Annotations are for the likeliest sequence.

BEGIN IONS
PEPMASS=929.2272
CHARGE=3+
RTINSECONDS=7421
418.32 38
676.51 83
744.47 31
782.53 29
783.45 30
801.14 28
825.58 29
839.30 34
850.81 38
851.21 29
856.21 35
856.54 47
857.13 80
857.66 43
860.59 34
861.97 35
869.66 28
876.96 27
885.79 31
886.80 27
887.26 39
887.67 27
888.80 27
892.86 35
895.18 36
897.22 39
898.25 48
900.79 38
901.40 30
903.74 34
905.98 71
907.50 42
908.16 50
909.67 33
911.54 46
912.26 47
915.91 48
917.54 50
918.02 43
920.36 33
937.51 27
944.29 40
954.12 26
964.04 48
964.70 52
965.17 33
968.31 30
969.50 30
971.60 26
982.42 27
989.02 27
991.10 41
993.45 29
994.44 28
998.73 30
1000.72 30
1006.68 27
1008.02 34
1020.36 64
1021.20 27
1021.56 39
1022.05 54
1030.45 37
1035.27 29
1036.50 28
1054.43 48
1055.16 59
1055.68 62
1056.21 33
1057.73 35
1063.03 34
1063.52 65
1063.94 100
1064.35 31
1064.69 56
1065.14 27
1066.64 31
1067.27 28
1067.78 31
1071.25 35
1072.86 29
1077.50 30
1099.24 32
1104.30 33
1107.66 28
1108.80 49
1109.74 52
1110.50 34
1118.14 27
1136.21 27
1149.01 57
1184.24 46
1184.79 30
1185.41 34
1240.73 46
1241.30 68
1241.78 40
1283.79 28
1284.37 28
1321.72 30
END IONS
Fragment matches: 418.32 b1 | 676.51 y4 | 744.47 b5 | 782.53 b13++ | 839.30 b14++ | 907.50 y11++ | 964.70 y13++ | 971.60 b8 | 1055.16 b15++ | 1108.80 y5 | 1149.01 y17++ | 1184.24 y18++
Best match: [+304.2054]-LAAAILGGVDQIHIK[+304.2054]PGAK[+304.2054] as its M+1 isotope, probability 0.35 / [+304.2054]-LAAAILGGVDQ[+0.9840]IHIK[+304.2054]PGAK[+304.2054], probability 0.10

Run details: Species of origin: Rattus norvegicus. Recorded for this sample: strain: Sprague Dawley; material: primary neonatal cardiomyocytes; treatment: anti-Flag immunoprecipitation; medium: DMEM/F12 with 10% fetal bovine serum; mixed conditions: 3 Flag-MEF2A transfected and 3 non-transfected control IPs. The peptides result from digestion with trypsin. Instrument = Orbitrap Fusion; fragmentation = CID. Fragments were measured at unit resolution, so match them within 0.5 m/z.